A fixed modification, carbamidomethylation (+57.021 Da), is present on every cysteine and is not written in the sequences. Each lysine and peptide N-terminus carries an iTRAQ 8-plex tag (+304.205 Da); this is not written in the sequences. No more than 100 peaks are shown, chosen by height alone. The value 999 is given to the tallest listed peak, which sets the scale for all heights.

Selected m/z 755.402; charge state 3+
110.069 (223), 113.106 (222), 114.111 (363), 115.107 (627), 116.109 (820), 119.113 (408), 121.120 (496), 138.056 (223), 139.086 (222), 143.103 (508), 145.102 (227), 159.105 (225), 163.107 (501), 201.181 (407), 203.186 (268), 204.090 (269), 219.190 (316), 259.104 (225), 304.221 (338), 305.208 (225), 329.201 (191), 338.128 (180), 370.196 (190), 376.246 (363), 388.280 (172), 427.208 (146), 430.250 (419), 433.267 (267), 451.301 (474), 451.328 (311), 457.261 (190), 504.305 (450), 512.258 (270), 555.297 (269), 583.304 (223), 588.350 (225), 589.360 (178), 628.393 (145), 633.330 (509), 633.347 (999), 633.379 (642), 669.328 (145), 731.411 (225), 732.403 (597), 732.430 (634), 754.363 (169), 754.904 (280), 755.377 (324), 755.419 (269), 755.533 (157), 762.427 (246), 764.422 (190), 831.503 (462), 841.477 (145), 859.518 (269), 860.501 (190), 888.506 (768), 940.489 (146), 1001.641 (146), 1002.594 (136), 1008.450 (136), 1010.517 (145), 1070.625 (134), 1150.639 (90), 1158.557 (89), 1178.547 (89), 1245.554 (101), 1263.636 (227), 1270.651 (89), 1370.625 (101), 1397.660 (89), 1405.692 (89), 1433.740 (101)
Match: AGAEVVGISSDDPSSHK
Estimated confidence: 0.99
Mods: only the fixed ones
Formula: C82[13C]14H158N26[15N]2O34
Calculated monoisotopic mass: 2263.1906 Da
Explained intensity: 42%
Backbone bonds with an ion: 10 of 16
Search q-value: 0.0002
Observed mass: 2263.184 Da
Peaks accounted for: Imm-H 110.069, tag reporter 113.106, tag reporter 114.111, tag reporter 115.107, tag reporter 116.109, tag reporter 119.113, tag reporter 121.120, y3-H2O²⁺ 329.201, b1 376.246, y5²⁺ 430.250, b2 433.267, b3 504.305, b4 633.347, b5 732.430, y4 762.427, b6 831.503, y5-H2O 841.477, b7 888.506, b9-H2O 1070.625, y8-H2O 1158.557, y9 1263.636, b12 1405.692, y11 1433.740

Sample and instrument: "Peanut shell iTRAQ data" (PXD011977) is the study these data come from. This sample is of Arachis hypogaea origin. The sample: run type: fraction series; material: shell; extract: high-pH reversed-phase peptide fraction; itraq channels: mixed treatment conditions. Proteolytic enzyme: trypsin. Acquisition was done on TripleTOF 5600.